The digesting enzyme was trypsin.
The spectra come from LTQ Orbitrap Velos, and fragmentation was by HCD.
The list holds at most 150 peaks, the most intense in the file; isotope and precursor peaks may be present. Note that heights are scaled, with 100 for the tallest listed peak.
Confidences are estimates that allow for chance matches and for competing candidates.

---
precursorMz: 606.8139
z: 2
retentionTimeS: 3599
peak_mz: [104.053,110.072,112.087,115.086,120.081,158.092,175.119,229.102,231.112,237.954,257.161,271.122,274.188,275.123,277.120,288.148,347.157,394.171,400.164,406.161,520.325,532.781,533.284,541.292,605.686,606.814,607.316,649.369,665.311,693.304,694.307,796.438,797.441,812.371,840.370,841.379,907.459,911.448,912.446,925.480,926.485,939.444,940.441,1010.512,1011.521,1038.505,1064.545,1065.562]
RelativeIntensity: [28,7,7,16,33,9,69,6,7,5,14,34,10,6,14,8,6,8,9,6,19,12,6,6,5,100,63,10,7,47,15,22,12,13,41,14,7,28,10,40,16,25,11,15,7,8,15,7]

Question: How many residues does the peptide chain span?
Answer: Number of residues: 9.

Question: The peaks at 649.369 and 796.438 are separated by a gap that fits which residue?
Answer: Gap of 147.069 observed, consistent with residue mass 147.068 for phenylalanine (F).

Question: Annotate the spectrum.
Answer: 606.814 [precursor^2+], 175.119 [y1], 607.316 [precursor^2+ 13C], 693.304 [b5], 840.370 [b6], 925.480 [y7], 271.122 [b2-17], 120.081 [immonium F], 911.448 [a7], 104.053 [immonium M], 939.444 [b7], 796.438 [y6], 520.325 [y4], 926.485 [y7 13C], 694.307 [b5 13C], 1064.545 [y8-17], 1010.512 [a8], 841.379 [b6 13C], 277.120 [EF internal], 257.161 [y2-17], 532.781 [y8-17^2+], 797.441 [y6 13C], 940.441 [b7 13C], 649.369 [y5], 912.446 [a7 13C], 274.188 [y2], 158.092 [y1-17], 400.164 [b3-17], 288.148 [b2], 1038.505 [b8], 907.459 [y7-18], 1011.521 [a8 13C], 665.311 [a5], 112.087 [immonium R-17], 541.292 [y8^2+], 406.161 [EFE internal], 533.284 [y8-17^2+ 13C], 347.157 [b5^2+]

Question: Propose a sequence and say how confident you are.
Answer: MREFEFVVR
Match confidence: 99%